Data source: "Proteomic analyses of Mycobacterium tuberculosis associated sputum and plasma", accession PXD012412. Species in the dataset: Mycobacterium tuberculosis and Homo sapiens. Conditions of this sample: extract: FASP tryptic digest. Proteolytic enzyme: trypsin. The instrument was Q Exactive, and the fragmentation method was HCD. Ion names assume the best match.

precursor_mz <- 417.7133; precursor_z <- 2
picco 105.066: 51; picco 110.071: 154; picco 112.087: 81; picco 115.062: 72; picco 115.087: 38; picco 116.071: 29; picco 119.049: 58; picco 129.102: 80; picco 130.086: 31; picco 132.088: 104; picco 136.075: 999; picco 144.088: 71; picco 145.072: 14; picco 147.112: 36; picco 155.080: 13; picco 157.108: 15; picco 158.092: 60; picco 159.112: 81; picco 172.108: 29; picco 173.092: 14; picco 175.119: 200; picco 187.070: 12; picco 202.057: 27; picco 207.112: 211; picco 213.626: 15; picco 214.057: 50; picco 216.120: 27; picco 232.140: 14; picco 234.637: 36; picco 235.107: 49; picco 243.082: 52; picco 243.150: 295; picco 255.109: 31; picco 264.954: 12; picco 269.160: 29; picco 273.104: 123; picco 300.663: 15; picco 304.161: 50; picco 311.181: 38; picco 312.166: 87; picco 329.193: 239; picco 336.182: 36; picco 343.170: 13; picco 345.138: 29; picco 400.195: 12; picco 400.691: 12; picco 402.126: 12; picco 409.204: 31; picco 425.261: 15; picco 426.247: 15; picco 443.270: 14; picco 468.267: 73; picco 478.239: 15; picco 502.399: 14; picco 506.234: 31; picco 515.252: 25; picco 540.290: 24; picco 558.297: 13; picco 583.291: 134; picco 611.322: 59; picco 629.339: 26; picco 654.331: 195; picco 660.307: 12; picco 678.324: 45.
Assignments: 136.075 Y immonium, 243.150 y4²⁺, 329.193 y3, 207.112 a2, 175.119 y1, 654.331 y6-NH3, 583.291 y5-NH3, 312.166 y3-NH3, 112.087 R-NH3 immonium, 468.267 y4-NH3, 158.092 y1-NH3, 235.107 b2, 311.181 y3-H2O, 336.182 y6²⁺, 234.637 y4-NH3²⁺, 409.204 p-NH3²⁺, 506.234 b4, 157.108 y1-H2O, 478.239 a4, 300.663 y5²⁺, 232.140 y2, 343.170 int. ADR, 155.080 int. PG, 660.307 b6, 187.070 int. AD
Putative peptide: YADRPGR, 0.99
Molecular formula: C35H55N13O11
Precursor error: -2.8 ppm
Matched intensity: 65%
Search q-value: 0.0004
Protein match: Eosinophil cationic protein (RNASE3, P12724)
Location: 125-131
Measured neutral mass: 833.412 Da
Specificity: one end was not made by the enzyme